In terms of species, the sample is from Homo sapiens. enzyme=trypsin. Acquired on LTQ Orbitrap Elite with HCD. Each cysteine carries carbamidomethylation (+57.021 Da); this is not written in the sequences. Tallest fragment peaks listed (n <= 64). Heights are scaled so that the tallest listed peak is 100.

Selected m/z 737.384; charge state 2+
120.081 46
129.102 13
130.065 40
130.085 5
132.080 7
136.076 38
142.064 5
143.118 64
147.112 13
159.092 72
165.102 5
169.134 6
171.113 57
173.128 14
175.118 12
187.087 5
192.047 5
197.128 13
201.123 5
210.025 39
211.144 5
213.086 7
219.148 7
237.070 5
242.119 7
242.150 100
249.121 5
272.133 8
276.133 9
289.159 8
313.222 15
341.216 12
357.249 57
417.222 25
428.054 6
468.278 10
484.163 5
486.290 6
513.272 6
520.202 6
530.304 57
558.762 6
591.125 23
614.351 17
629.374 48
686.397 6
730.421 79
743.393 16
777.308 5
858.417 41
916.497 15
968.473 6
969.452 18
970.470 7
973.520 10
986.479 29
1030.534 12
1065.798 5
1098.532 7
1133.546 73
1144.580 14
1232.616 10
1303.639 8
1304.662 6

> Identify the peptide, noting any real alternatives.
GLAVFQDEGAEPLK (prob. 0.99)

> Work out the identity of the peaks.
147.112 [y(1)+], 357.249 [y(3)+], 486.290 [y(4)+], 614.351 [y(6)+], 743.393 [y(7)+], 858.417 [y(8)+], 986.479 [y(9)+], 1133.546 [y(10)+], 1232.616 [y(11)+], 1303.639 [y(12)+], 171.113 [b(2)+], 242.150 [b(3)+], 341.216 [b(4)+], 129.102 [y(1)-H2O+], 130.085 [y(1)-NH3+], 468.278 [y(4)-H2O+], 968.473 [y(9)-H2O+], 969.452 [y(9)-NH3+], 558.762 [y(10)-NH3++], 970.470 [b(10)-H2O+], 143.118 [a(2)+], 313.222 [a(4)+], 211.144 [int. PL], 276.133 [int. FQ], 520.202 [int. FQDE], 120.081 [imm(F)]

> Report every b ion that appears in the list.
b2, b3 and b4.

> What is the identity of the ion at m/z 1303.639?
Peak at m/z 1303.639, assigned y(12)+: the last 12 residues (AVFQDEGAEPLK), charge 1+.

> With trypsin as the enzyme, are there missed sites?
No missed cleavages.

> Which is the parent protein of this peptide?
Complement C4-A (C4A, P0C0L4), residues 1152 to 1165 (shared; other genes: 1).